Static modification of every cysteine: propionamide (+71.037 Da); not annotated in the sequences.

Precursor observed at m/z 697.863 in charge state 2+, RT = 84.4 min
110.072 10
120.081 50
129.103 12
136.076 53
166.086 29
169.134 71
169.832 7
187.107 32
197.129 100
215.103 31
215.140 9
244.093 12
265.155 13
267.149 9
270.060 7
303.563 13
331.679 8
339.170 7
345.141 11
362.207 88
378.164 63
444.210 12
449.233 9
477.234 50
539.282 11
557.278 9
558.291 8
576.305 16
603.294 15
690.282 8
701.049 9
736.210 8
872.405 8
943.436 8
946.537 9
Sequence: DVYVVTDQIPVF (firm, 99%)
Calculated mass: 1393.7129 Da
Matched intensity: 78%
Bond coverage: 7 of 11
Protein match: Transmembrane glycoprotein NMB (GPNMB, A0AAA9T0T2)
Protein's organism: Bos taurus
Neutral mass: 1393.711 Da
Termini: one end was not made by the enzyme
Peak identities: 166.086 = y1, 265.155 = y2, 362.207 = y3, 215.103 = b2, 378.164 = b3, 477.234 = b4, 576.305 = b5, 558.291 = b5-H2O, 187.107 = a2, 169.134 = internal PV-CO, 197.129 = internal PV, 244.093 = internal DQ, 345.141 = internal TDQ, 444.210 = internal VTDQ, 120.081 = Imm-F, 136.076 = Imm-Y

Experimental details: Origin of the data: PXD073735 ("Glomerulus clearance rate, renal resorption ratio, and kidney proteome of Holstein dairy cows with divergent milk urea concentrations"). Origin (species): Bos taurus. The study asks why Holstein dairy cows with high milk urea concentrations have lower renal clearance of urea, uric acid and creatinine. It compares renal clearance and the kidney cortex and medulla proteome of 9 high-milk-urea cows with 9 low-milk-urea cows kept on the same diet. Recorded for this sample: strain: German Holstein; material: kidney cortex and medulla; medium: total mixed ration, 15% crude protein. Protease: trypsin. The instrument in this experiment was Q Exactive HF.